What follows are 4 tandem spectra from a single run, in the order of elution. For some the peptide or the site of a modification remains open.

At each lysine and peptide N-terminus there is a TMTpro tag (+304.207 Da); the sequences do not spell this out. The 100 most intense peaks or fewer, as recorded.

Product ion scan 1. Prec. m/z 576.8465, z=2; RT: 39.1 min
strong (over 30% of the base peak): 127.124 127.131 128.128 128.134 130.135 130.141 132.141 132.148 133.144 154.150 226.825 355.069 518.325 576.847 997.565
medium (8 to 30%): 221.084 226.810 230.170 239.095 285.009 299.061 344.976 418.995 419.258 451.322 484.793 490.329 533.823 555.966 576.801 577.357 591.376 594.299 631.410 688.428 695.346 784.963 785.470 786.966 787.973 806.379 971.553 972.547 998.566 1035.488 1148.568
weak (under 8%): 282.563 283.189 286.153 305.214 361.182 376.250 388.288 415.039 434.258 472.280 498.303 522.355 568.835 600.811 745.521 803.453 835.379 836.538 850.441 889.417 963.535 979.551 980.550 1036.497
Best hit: no reliable match

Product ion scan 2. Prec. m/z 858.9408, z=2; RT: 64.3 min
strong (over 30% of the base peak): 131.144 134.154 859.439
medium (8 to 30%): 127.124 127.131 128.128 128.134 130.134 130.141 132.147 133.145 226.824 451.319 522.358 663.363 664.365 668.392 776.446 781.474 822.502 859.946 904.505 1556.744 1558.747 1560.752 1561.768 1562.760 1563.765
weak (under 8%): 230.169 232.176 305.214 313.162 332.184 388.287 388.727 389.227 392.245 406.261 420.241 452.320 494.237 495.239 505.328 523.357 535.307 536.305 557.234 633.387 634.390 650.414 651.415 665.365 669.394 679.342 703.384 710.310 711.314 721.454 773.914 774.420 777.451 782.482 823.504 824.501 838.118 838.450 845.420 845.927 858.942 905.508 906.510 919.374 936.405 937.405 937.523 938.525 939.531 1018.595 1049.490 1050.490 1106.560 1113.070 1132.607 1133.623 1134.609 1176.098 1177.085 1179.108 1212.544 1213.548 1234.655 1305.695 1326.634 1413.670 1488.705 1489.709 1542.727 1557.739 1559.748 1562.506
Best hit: no reliable match

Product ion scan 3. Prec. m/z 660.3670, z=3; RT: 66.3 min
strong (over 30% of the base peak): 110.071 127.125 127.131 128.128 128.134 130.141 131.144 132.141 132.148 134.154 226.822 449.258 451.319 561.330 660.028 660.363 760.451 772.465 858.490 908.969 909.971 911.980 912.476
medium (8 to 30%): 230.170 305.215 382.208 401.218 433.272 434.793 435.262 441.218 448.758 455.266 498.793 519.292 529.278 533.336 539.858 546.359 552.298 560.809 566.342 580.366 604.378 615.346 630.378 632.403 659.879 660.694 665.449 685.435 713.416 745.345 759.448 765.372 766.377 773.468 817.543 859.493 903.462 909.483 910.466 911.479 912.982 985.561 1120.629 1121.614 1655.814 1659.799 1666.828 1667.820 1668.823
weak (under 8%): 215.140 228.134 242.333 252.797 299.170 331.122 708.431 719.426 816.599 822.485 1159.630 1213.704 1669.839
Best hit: no reliable match

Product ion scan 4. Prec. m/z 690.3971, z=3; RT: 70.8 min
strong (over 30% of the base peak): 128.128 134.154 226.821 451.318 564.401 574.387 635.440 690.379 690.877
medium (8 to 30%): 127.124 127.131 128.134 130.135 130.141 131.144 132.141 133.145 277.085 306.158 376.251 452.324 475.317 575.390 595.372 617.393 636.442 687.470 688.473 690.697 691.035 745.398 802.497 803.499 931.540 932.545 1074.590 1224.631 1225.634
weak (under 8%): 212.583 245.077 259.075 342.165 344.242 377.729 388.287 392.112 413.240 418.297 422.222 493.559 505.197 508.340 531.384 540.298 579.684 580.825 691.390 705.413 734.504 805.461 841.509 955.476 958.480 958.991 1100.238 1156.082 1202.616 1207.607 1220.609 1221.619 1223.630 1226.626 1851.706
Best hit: AVVLDEM[Oxidation]EQVALK (0.99)
Molecular formula: C79[13C]14H159N17[15N]4O28S; Precursor error: -2.0 ppm
Identified fragments:
451.32 y1
564.40 y2
635.44 y3
734.50 y4
376.25 b1
475.32 b2
574.39 b3
687.47 b4
802.50 b5
931.54 b6
1207.61 b8
245.08 internal-DE
259.08 internal-EM[Oxidation]-H2O
277.09 internal-EM[Oxidation]
392.11 internal-DEM[Oxidation]
505.20 internal-LDEM[Oxidation]
127.12 reporter ion
127.13 reporter ion
128.13 reporter ion
128.13 reporter ion
130.14 reporter ion
130.14 reporter ion
131.14 reporter ion
132.14 reporter ion
133.15 reporter ion
134.15 reporter ion
452.32 y1 isotope
575.39 b3 isotope
636.44 y3 isotope
688.47 b4 isotope
803.50 b5 isotope
932.55 b6 isotope

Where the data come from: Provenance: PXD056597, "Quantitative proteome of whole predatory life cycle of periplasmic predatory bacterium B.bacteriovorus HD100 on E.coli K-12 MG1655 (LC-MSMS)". The sample was sourced from Bdellovibrio bacteriovorus HD100. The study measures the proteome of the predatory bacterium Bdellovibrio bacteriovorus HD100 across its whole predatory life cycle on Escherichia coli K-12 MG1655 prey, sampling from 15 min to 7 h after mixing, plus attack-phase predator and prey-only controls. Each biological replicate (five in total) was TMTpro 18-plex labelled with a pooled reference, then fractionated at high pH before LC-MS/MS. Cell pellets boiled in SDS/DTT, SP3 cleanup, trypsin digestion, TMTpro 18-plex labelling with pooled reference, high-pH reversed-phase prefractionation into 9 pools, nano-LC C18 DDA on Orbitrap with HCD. Sample conditions: strain: HD100 and K-12 MG1655; material: cell pellet; genotype: wild type; medium: Ca/HEPES buffer. Digestion: trypsin. Run on Orbitrap Fusion Lumos.